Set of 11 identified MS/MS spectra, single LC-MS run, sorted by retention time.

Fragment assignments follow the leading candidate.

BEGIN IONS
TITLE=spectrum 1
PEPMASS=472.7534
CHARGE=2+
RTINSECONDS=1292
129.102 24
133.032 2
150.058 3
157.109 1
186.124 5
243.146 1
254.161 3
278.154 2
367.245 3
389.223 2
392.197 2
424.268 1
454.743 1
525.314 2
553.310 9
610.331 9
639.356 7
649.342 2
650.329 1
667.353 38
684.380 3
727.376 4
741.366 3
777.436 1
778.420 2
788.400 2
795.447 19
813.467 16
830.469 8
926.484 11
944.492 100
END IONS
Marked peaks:
150.058,y1
278.154,y2
392.197,y4
788.400,y8
254.161,b2
367.245,b3
424.268,b4
553.310,b5
610.331,b6
667.353,b7
795.447,b8
649.342,b7-H2O
650.329,b7-NH3
777.436,b8-H2O
778.420,b8-NH3
389.223,b8-H2O(2+)
525.314,a5
639.356,a7
944.492,precursor
243.146,internal-GGK
Assignment: RPLGEGGKM (secure, 99%)
Modifications: none
Elemental formula: C39H69N13O12S
Share of listed intensity explained: 73%
Observed mass: 943.492 Da
Residues whose order the peaks leave open: none

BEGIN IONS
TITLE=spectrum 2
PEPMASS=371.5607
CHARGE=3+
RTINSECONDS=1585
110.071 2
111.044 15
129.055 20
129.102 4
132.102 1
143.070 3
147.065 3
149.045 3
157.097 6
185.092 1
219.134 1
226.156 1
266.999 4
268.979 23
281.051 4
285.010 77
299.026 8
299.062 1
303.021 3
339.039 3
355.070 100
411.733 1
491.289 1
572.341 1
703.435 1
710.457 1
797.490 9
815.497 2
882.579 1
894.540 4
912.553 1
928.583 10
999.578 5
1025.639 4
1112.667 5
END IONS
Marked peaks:
132.102,y1
219.134,y2
703.435,y6
928.583,y8
1025.639,y9
185.092,b2
894.540,b8
491.289,b9(2+)
157.097,a2
1112.667,precursor
Assignment: SPPKKKDLSL (probable, 90%)
Modifications: none
Elemental formula: C50H89N13O15
Share of listed intensity explained: 11%
Observed mass: 1111.660 Da
Residues whose order the peaks leave open: P3-K4, K5-L8

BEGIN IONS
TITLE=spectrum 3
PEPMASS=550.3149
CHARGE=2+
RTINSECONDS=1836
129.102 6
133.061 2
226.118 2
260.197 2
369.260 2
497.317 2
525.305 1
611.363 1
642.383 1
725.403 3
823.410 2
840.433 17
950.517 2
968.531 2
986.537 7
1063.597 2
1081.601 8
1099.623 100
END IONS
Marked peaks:
260.197,y2
369.260,b3
497.317,b4
611.363,b5
725.403,b7
840.433,b8
968.531,b9
823.410,b8-NH3
950.517,b9-H2O
1099.623,precursor
Assignment: RVLQNGGDKL (secure, 99%)
Modifications: none
Elemental formula: C46H82N16O15
Share of listed intensity explained: 82%
Observed mass: 1098.615 Da
Residues whose order the peaks leave open: R1-L3

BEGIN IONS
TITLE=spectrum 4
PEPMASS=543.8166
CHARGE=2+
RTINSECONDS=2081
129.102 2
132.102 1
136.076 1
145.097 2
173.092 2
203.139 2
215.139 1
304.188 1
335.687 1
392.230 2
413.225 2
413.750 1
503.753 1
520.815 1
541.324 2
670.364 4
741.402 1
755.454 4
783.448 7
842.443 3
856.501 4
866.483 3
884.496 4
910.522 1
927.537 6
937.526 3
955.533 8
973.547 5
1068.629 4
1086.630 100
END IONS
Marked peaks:
132.102,y1
203.139,y2
304.188,y3
413.225,b3
541.324,b4
670.364,b5
335.687,b5(2+)
783.448,b6
392.230,b6(2+)
884.496,b7
955.533,b8
866.483,b7-H2O
937.526,b8-H2O
755.454,a6
856.501,a7
927.537,a8
1086.630,precursor
Assignment: RQQKEITAL (secure, 99%)
Modifications: none
Elemental formula: C46H83N15O15
Share of listed intensity explained: 86%
Observed mass: 1085.619 Da
Residues whose order the peaks leave open: R1-Q3

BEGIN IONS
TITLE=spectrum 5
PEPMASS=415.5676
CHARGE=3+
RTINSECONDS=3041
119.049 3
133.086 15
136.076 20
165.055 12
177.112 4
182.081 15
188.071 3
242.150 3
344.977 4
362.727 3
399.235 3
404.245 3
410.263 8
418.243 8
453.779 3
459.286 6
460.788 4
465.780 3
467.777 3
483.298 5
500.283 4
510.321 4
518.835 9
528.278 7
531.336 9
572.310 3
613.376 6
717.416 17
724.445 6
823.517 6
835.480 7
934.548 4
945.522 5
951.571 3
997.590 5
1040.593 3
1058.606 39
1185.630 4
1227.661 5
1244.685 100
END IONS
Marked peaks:
717.416,y5
399.235,b3
528.278,b4
1040.593,b8
500.283,a4
1244.685,precursor
Assignment: RLEESRRLW (probable, 90%)
Modifications: none
Elemental formula: C54H89N19O15
Share of listed intensity explained: 36%
Observed mass: 1243.681 Da
Residues whose order the peaks leave open: R1-E3, S5-L8

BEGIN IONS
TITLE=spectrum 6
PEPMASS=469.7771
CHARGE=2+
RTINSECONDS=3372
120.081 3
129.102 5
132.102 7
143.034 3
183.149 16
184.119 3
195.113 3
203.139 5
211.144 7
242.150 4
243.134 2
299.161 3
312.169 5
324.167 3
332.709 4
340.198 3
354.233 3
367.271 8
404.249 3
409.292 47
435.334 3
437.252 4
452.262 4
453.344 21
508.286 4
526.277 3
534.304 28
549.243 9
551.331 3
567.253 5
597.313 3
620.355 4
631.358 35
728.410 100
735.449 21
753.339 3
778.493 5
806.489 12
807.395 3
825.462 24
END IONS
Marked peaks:
132.102,y1
203.139,y2
340.198,y3
437.252,y4
534.304,y5
631.358,y6
728.410,y7
825.462,y8
211.144,b2
183.149,a2
195.113,internal-PP
526.277,internal-PPPPH
597.313,internal-PPPPHA
Assignment: LPPPPPHAL (secure, 99%)
Modifications: none
Elemental formula: C46H71N11O10
Share of listed intensity explained: 55%
Observed mass: 937.540 Da
Residues whose order the peaks leave open: none
Further peaks fit a co-eluting peptide: KVSHVLAAL, 2+, precursor 469.30. Ions: b4 452.262, b5 551.331, b7 735.449, b8 806.489

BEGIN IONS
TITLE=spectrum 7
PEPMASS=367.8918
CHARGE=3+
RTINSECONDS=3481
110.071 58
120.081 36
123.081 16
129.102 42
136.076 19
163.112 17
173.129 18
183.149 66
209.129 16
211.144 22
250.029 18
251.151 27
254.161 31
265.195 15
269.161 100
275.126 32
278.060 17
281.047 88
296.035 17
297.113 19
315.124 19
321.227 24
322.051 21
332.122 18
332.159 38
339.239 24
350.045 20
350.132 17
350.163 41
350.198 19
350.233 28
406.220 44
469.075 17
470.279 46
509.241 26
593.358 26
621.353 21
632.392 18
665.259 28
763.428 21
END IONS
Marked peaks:
269.161,y2
406.220,y3
632.392,y5
763.428,y6
339.239,b3
470.279,b4
251.151,y2-H2O
209.129,b2-NH3
321.227,b3-H2O
110.071,Imm-H
Assignment: KPLMIIHHL (secure, 99%)
Modifications: none
Elemental formula: C52H88N14O10S
Share of listed intensity explained: 32%
Observed mass: 1100.654 Da
Residues whose order the peaks leave open: K1-L3, H8-L9

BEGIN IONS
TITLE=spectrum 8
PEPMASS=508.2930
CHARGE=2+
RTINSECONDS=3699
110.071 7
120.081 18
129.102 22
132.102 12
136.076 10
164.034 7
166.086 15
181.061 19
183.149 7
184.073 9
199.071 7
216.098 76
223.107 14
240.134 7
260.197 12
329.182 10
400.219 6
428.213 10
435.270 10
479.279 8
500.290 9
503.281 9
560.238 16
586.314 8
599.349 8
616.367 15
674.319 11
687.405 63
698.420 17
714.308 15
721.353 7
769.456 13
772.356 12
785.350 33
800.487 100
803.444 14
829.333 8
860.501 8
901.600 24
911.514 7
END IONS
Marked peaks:
132.102,y1
260.197,y2
503.281,y4
616.367,y5
687.405,y6
800.487,y7
216.098,b2
329.182,b3
400.219,b4
911.514,y8-NH3
199.071,b2-NH3
428.213,internal-ALNE
Assignment: SQIALNEKL (secure, 99%)
Modifications: none
Elemental formula: C44H78N12O15
Share of listed intensity explained: 48%
Observed mass: 1014.571 Da
Residues whose order the peaks leave open: S1-Q2, N6-E7

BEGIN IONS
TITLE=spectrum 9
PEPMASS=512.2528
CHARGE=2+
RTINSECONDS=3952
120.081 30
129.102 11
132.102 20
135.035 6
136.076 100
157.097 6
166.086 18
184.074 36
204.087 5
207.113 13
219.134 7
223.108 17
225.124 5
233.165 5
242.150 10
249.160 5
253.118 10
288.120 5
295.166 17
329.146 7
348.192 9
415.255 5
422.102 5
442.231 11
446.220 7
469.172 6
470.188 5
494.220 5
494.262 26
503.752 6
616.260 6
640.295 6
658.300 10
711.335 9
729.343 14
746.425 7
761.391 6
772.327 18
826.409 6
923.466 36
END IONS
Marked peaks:
132.102,y1
295.166,y2
242.150,b2
442.231,b4
658.300,b6
729.343,b7
348.192,y3-H2O
225.124,b2-NH3
640.295,b6-H2O
711.335,b7-H2O
288.120,internal-EAS
329.146,internal-QEA
136.076,Imm-Y
Assignment: LQEASEAYL (secure, 99%)
Modifications: none
Elemental formula: C45H70N10O17
Share of listed intensity explained: 41%
Observed mass: 1022.491 Da
Residues whose order the peaks leave open: L1-Q2, E3-A4, S5-E6

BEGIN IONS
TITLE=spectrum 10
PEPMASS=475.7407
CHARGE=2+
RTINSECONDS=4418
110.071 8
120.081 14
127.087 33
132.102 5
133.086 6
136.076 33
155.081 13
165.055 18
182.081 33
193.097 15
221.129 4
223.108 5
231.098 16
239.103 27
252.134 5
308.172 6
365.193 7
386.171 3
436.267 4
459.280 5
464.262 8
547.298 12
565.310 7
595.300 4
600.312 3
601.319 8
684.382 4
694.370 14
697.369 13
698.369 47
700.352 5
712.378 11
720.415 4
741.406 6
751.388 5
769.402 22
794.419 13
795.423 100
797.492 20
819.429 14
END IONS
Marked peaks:
182.081,y1
239.103,y2
386.171,y3
308.172,b3
365.193,b4
464.262,b5
565.310,b6
712.378,b7
769.402,b8
547.298,b6-H2O
694.370,b7-H2O
751.388,b8-H2O
436.267,a5
684.382,a7
741.406,a8
110.071,Imm-H
120.081,Imm-F
136.076,Imm-Y
Assignment: GLHGVTFGY (secure, 99%)
Modifications: none
Elemental formula: C45H63N11O12
Share of listed intensity explained: 39%
Observed mass: 949.467 Da
Residues whose order the peaks leave open: G1-H3
Further peaks fit a co-eluting peptide: GPPPPSFHL, 2+, precursor 474.75. Ions: y1 132.102, b2 155.081, b3 252.134, y5 600.312, y6 697.369, y7 794.419

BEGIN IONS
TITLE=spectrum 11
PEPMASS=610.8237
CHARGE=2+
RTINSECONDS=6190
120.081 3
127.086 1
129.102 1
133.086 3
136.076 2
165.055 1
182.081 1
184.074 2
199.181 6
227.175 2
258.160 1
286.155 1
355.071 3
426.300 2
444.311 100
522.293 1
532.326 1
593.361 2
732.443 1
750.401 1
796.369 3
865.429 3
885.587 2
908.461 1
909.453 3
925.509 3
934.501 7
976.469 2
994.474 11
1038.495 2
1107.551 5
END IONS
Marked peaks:
522.293,y4
750.401,y6
865.429,y7
994.474,y8
1107.551,y9
227.175,b2
976.469,y8-H2O
909.453,b8-H2O
199.181,a2
120.081,Imm-F
Assignment: ILEDLDLDKF (secure, 99%)
Modifications: none
Elemental formula: C56H89N11O19
Share of listed intensity explained: 21%
Observed mass: 1219.633 Da
Residues whose order the peaks leave open: L5-D6, L7-F10

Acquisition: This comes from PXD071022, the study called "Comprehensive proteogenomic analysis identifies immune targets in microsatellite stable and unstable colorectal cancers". The analysed material came from Homo sapiens. Sample details: material: primary tumor tissue (colon); clinical group: mucinous adenocarcinoma; extract: HLA class I peptides (W6/32 immunoprecipitation). Take into account that no protease digestion was applied to these peptides. Data acquired on Orbitrap Ascend.